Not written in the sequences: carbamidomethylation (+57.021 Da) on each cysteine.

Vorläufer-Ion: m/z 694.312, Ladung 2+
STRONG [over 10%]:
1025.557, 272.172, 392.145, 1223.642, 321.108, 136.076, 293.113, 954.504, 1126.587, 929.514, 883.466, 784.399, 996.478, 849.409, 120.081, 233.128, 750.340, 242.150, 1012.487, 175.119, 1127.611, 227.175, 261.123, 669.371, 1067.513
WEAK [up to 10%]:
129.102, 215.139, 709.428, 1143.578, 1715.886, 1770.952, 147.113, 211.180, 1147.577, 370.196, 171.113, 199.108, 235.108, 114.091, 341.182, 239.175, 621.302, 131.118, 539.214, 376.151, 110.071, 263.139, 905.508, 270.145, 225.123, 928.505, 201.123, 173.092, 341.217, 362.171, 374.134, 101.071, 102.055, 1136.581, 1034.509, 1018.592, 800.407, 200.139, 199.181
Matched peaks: y1+ = 175.12, y2+ = 272.17, y5+ = 621.30, y6+ = 750.34, y7+ = 849.41, y8+ = 996.48, y9+ = 1067.51, b2+ = 321.11, b3+ = 392.15, b4+ = 539.21, b3-H2O+ = 374.13, a2+ = 293.11, imm E = 102.06, imm F = 120.08, imm Y = 136.08
Interpretation: (+42.01)-DYAFVEFSDPR (75%) or something else (25%)
Observed mass: 1386.609 Da

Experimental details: Organism(s): Nicotiana benthamiana. Sample conditions: material: leaf nuclear fractions and isolated Cajal bodies; extract: fluorescence-activated sorted nuclei and particles, crosslink reversed; method: label-free, Orbitrap Exploris 480, top20 HCD; pooled peak list. enzyme=trypsin. Peaks come from MaxQuant's processed lists, in which most multiply charged fragments are given as 1+.